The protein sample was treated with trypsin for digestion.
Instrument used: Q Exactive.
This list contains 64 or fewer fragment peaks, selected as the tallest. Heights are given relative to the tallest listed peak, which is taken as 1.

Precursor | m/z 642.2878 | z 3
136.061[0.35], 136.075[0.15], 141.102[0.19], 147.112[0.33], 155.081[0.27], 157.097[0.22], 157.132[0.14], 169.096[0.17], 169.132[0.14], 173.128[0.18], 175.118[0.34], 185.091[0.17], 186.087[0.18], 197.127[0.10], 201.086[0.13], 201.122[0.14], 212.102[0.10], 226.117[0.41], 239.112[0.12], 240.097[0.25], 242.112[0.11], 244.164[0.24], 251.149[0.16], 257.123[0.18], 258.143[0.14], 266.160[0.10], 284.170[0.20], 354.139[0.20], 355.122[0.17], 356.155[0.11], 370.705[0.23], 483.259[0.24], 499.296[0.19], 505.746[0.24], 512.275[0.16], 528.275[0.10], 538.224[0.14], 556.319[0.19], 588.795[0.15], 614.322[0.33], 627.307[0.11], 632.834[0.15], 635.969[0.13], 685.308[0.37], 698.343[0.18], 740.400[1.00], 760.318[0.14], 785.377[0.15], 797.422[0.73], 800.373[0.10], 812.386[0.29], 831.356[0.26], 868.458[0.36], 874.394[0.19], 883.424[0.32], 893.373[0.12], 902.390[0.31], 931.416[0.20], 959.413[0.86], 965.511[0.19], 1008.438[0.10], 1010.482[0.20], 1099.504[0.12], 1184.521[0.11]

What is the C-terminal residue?
Residue: lysine (K).

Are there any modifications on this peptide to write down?
None to report.

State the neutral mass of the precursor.
Result 1923.842 Da; calc: (m/z − 1.00728) × 3.

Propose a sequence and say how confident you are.
QQDPSPGSNMANADVEHK [high, 99%]

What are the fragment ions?
- y1, 147.112
- b2-18, 239.112
- b2-17, 240.097
- internal-SPG, 242.112
- b2, 257.123
- y2-18, 266.160
- y2, 284.170
- b3-18, 354.139
- b3-17, 355.122
- internal-PGSN, 356.155
- y4, 512.275
- b5-18, 538.224
- y5, 627.307
- y13(2+), 685.308
- y6, 698.343
- y7, 812.386
- y8, 883.424
- b9-18, 893.373

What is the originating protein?
Core-binding factor subunit beta (CBFB, A0A671VFR3), residues 169 to 186.